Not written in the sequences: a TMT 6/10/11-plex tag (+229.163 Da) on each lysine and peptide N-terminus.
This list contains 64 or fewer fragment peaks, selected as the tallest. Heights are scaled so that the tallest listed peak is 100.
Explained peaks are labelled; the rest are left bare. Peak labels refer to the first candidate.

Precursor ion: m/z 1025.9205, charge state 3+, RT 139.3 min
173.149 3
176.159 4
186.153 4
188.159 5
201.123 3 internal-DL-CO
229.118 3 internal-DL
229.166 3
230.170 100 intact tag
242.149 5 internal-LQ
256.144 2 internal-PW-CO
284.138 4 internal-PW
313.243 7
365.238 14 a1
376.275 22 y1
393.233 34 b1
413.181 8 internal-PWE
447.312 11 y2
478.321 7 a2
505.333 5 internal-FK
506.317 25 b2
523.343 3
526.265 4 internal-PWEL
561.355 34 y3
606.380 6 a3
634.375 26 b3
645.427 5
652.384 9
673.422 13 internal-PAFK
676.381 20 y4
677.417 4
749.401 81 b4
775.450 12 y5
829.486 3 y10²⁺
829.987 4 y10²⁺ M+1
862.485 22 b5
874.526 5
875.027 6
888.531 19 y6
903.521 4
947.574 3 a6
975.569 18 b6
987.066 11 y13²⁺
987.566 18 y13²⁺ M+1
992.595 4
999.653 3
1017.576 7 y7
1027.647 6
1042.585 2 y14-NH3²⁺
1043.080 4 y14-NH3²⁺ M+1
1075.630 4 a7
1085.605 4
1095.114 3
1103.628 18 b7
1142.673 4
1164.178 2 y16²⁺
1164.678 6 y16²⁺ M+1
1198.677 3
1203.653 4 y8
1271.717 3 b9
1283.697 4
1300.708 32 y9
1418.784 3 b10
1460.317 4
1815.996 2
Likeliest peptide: YLQDLLQPAFKPWELVDNAK [firm]
Modifications: only the fixed ones; Cleavages seen: 18 of 19; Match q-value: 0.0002; Source protein: AT02348p (UQCR-C2, Q9VV75); Taxon: Drosophila melanogaster; Neutral mass: 3074.740 Da

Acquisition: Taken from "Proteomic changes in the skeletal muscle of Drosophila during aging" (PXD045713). Sample: Drosophila melanogaster. Conditions of this sample: run type: fraction series; strain: w1118; material: thorax (skeletal muscle), male; mixed conditions: age 1 week and 8 weeks; fraction: 9. The protein sample was treated with trypsin for digestion. Spectra from Orbitrap Fusion, fragmentation method HCD.